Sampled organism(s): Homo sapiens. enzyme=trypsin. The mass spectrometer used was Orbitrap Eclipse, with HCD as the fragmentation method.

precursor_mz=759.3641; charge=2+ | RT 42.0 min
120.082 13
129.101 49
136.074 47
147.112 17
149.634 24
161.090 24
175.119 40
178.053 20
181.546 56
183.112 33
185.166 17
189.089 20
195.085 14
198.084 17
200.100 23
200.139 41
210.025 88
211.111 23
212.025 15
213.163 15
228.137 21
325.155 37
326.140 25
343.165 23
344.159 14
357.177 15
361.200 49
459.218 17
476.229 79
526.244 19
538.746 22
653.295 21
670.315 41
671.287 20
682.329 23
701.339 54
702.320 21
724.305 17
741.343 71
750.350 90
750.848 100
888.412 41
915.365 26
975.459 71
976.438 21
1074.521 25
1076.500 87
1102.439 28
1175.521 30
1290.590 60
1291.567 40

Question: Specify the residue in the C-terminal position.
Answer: Arginine, i.e. R.

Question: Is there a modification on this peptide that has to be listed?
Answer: Negative.

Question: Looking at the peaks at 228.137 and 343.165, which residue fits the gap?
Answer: Here the gap is 115.028, a match for aspartate (D) with its residue mass of 115.027.

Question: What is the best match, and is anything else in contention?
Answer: QVDVTSFAGHPCTR (0.99)

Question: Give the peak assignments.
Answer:
  750.85 precursor-NH3²⁺
  750.35 precursor-H2O²⁺
  1076.50 y10
  476.23 y4
  975.46 y9
  741.34 y7
  1290.59 y12
  888.41 y8
  200.14 a2
  670.32 y6
  175.12 y1
  325.16 b3-H2O
  326.14 b3-NH3
  211.11 b2-NH3
  343.17 b3
  538.75 y10²⁺
  653.30 y6-NH3
  228.14 b2
  189.09 int TS
  526.24 b5-NH3
  120.08 immonium F